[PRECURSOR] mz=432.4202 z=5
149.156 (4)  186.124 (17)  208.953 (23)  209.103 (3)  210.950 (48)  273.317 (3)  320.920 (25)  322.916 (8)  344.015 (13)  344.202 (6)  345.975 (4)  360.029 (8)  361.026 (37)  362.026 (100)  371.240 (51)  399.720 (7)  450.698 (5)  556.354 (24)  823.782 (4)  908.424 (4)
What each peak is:
371.24,y3
556.35,y5
186.12,y3^2
399.72,y7-H2O^2
344.20,y6^2
450.70,b7^2
Match: NREEYAHIVTEEMGKPVR
How sure: 0.60
Measured neutral mass: 2157.065 Da

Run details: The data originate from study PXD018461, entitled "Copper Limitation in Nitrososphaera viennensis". Sample organism: Nitrososphaera viennensis EN76. Experimental condition: strain: EN76; material: cells; treatment: copper limitation (TETA chelator); time: 13 days; extract: TRIzol protein extract. Proteolysis: trypsin. Source instrument: Q Exactive Plus. Fragment m/z values are singly charged equivalents where a charge could be assigned, and as recorded otherwise.